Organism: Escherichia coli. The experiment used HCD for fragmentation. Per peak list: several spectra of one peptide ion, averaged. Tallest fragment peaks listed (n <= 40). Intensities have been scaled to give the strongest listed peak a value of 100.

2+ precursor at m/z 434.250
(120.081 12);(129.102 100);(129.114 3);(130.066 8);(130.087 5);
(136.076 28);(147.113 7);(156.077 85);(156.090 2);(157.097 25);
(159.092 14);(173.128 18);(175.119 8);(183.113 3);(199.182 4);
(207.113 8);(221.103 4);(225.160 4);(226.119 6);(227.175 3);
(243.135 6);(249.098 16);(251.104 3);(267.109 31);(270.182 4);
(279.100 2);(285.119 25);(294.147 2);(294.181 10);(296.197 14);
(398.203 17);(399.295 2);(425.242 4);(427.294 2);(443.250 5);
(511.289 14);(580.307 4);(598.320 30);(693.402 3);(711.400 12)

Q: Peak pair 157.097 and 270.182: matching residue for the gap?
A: A gap of 113.085 fits leucine or isoleucine (L/I), residue mass 113.084.

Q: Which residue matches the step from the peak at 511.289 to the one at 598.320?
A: Difference 87.031, in line with serine (S) (residue mass 87.032).

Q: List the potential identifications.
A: GVLSLLEH
Match confidence: 99%

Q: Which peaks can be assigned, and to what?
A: 129.10 is a2; 156.08 is y1; 267.11 is y2-H2O; 598.32 is y5; 285.12 is y2; 157.10 is b2; 398.20 is y3; 511.29 is y4; 711.40 is y6; 243.14 is internal-LE; 443.25 is internal-SLLE; 425.24 is prec-H2O++; 270.18 is b3; 580.31 is y5-H2O; 199.18 is internal-LL-CO; 227.18 is internal-LL; 427.29 is internal-LSLL

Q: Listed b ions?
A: b2 and b3.

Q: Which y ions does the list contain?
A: y1, y2, y3, y4, y5 and y6.

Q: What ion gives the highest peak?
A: m/z 129.102 corresponds to a2, i.e. the first 2 residues (GV), charge 1+, minus CO.